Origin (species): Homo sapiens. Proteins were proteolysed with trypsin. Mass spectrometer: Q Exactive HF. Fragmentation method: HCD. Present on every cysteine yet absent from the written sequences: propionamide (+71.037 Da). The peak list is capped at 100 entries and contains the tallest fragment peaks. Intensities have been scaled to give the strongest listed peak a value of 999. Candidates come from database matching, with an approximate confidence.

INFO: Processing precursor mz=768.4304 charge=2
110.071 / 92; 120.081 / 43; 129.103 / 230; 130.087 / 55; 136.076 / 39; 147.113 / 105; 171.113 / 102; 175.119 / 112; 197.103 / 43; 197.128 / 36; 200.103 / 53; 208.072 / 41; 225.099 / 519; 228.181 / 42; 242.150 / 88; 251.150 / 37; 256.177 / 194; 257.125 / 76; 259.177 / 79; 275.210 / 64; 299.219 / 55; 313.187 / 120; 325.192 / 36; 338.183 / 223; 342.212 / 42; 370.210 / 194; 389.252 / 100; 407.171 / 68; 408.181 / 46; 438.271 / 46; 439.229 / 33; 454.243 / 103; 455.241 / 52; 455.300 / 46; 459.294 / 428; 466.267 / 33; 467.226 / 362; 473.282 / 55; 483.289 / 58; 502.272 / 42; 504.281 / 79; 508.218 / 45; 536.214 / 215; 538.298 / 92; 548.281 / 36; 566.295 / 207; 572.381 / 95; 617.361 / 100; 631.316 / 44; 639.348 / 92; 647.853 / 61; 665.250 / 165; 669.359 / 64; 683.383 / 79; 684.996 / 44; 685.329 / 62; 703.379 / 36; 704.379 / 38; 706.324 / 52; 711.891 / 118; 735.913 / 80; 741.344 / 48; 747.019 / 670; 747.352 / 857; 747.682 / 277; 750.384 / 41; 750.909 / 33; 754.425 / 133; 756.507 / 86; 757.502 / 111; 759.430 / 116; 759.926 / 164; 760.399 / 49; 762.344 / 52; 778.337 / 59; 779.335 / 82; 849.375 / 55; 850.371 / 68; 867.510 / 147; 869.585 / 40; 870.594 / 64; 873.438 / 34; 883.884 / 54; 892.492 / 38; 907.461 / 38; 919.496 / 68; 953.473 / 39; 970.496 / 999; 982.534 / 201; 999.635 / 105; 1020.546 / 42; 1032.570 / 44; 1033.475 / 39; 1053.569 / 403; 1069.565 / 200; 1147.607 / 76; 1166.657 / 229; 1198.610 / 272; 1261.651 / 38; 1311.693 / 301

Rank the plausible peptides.
LGAQLADLHLDNKK
Certainty: secure

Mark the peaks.
imm H = 110.071, y1-H2O = 129.103, y1-NH3 = 130.087, y1 = 147.113, b2 = 171.113, b3 = 242.150, int(GAQ) = 257.125, y2 = 275.210, int(AQL) = 313.187, a4 = 342.212, b4 = 370.210, y3 = 389.252, a5 = 455.300, b5-NH3 = 466.267, b5 = 483.289, y4 = 504.281, y5 = 617.361, y11-NH3(2+) = 639.348, y11(2+) = 647.853, b7 = 669.359, y12(2+) = 683.383, y13-NH3(2+) = 703.379, y13(2+) = 711.891, y6 = 754.425, precursor-H2O(2+) = 759.430, precursor-NH3(2+) = 759.926, y7 = 867.510, b9 = 919.496, y8 = 982.534, b10 = 1032.570, y9 = 1053.569, b11 = 1147.607, y10 = 1166.657, b12 = 1261.651